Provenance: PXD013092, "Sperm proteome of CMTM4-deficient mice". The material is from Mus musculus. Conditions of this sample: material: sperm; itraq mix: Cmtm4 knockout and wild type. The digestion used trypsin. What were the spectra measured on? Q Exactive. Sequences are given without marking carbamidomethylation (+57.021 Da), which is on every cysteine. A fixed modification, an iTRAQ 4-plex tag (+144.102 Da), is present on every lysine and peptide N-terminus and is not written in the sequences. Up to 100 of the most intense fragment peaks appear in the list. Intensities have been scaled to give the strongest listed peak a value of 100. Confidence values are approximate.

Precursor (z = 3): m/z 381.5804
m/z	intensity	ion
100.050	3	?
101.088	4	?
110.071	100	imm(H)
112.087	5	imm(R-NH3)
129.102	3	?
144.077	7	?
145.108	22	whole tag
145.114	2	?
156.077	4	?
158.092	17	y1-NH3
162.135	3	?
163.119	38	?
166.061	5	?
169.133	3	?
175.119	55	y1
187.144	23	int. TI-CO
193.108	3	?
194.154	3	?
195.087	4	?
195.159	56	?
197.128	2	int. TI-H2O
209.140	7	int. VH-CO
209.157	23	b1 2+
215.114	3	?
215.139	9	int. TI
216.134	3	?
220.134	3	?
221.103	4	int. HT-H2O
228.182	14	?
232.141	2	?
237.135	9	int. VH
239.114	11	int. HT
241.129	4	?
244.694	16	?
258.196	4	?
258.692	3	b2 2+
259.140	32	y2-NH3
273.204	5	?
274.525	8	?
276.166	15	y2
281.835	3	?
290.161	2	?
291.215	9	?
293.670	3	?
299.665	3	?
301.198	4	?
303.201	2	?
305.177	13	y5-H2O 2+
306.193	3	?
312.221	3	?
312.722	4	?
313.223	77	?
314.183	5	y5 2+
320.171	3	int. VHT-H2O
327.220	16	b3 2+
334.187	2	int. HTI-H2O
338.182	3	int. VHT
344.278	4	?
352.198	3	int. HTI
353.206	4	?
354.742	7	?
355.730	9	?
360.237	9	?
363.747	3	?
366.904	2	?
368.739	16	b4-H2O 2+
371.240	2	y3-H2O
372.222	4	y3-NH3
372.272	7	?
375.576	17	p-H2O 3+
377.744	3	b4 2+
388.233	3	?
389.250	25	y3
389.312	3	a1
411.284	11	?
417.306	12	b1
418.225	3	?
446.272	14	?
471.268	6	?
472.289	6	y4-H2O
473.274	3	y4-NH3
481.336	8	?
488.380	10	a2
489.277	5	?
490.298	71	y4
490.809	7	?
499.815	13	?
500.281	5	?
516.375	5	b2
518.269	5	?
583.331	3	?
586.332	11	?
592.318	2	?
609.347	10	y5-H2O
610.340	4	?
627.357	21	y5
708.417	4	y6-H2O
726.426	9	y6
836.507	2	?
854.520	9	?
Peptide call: KVHTITR
Estimated confidence: confident
Lower-ranked matches: -
PTMs: only the fixed ones
Molecular formula: C45[13C]6H91N15[15N]2O12
Theoretical neutral mass: 1141.7175 Da
Precursor mass error: +1.6 ppm
Explained intensity: 56%
Bonds covered: 6 of 6
Residues the ladder does not order: none